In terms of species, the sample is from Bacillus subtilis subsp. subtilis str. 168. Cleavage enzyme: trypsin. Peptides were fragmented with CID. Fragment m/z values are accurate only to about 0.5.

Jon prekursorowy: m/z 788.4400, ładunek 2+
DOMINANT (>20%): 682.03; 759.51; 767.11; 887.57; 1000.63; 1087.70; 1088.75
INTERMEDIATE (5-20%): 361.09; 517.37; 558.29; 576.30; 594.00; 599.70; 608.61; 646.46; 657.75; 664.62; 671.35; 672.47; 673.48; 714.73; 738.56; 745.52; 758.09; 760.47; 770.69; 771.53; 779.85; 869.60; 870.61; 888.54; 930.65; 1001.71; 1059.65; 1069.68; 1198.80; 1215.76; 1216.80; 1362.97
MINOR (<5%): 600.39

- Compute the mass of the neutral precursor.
  Mass (neutral) 1574.865 Da, computed as (m/z − 1.00728) × 2.

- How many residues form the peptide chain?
  13 residues.

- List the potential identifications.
  (+43.01)-GIFQSLQIEELKK (0.90)

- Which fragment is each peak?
  517.37: y(4)
646.46: y(5)
759.51: y(6)
887.57: y(7)
1000.63: y(8)
1087.70: y(9)
1215.76: y(10)
608.61: y(10) 2+
1362.97: y(11)
682.03: y(11) 2+
738.56: y(12) 2+
361.09: b(3)
576.30: b(5)
930.65: b(8)
1059.65: b(9)
869.60: y(7)-H2O
870.61: y(7)-NH3
1069.68: y(9)-H2O
1198.80: y(10)-NH3
558.29: b(5)-H2O
671.35: b(6)-H2O
760.47: y(6) isotope
888.54: y(7) isotope
1001.71: y(8) isotope
1088.75: y(9) isotope
1216.80: y(10) isotope

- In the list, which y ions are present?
  y4, y5, y6, y7, y8, y9, y10, y11 and y12.

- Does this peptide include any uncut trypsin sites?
  Count: 1. Location: after K12.

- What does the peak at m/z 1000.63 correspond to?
  The m/z 1000.63 peak is y(8), meaning the last 8 residues (LQIEELKK), charge 1+.

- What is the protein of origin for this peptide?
  Putative enoyl-CoA hydratase/isomerase YhaR (yhaR, O07533), residues 208 to 220.